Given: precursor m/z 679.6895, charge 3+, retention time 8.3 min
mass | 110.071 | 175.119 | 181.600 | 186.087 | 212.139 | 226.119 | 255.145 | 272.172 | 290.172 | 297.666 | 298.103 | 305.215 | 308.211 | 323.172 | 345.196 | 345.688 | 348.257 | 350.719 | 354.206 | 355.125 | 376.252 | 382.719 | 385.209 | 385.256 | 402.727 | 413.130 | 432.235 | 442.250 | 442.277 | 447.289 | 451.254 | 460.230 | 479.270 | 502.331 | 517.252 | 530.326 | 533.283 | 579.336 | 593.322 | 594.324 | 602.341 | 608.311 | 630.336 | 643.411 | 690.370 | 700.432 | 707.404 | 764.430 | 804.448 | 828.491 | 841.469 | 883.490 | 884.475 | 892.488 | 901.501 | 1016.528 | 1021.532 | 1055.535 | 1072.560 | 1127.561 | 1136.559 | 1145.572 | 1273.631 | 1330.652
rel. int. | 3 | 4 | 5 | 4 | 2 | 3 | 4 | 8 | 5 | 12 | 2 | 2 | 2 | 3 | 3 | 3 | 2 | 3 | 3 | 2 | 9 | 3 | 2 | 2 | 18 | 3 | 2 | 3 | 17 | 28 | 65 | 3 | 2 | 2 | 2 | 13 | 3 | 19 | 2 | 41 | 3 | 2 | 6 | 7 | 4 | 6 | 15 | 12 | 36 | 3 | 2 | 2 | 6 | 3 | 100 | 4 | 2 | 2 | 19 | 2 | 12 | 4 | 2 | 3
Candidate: [+304.2071]-AAM[+15.9949]LGQEDPPQHGLPR (very high)
Modified residues: a TMTpro tag on the N-terminus and oxidation on M3 | Elemental formula: C81[13C]7H142N24[15N]2O27S | Monoisotopic mass: 2036.0434 Da | Precursor mass error: +1.6 ppm | Intensity explained: 88% | Bonds covered: 14 of 15 | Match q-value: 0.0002 | Protein match: Fatty acid synthase (Fasn, P19096) | Protein positions: 1160-1175 | Taxon: Mus musculus
Peaks accounted for:
m/z 110.071: imm(H)
m/z 175.119: y_1
m/z 186.087: int GQ
m/z 226.119: int PQ
m/z 255.145: y_2-NH3
m/z 272.172: y_2
m/z 290.172: y_5++
m/z 305.215: whole tag
m/z 323.172: int PPQ
m/z 345.688: y_6-NH3++
m/z 348.257: a_1
m/z 376.252: b_1
m/z 385.256: y_3
m/z 402.727: y_7++
m/z 442.277: y_4
m/z 447.289: b_2
m/z 451.254: y_8++
m/z 460.230: int PPQH
m/z 517.252: int PPQHG
m/z 530.326: b_3-CH4SO
m/z 533.283: int PQHGL
m/z 579.336: y_5
m/z 594.324: b_3
m/z 630.336: int PPQHGL
m/z 643.411: b_4-CH4SO
m/z 690.370: y_6-NH3
m/z 700.432: b_5-CH4SO
m/z 707.404: b_4
m/z 764.430: b_5
m/z 804.448: y_7
m/z 828.491: b_6-CH4SO
m/z 884.475: y_8-NH3
m/z 892.488: b_6
m/z 901.501: y_8
m/z 1016.528: y_9
m/z 1021.532: b_7
m/z 1072.560: b_8-CH4SO
m/z 1127.561: y_10-H2O
m/z 1136.559: b_8
m/z 1145.572: y_10
m/z 1273.631: y_11

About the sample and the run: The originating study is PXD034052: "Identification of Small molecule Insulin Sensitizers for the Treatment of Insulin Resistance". Species: Mus musculus. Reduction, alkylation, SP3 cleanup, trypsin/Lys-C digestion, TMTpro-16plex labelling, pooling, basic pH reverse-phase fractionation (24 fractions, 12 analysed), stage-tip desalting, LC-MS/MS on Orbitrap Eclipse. Sample details: multiplex: pooled TMTpro-16plex channels of mixed experimental conditions. Protease for the digest: trypsin. The instrument in this experiment was Orbitrap Eclipse; ions were fragmented by HCD.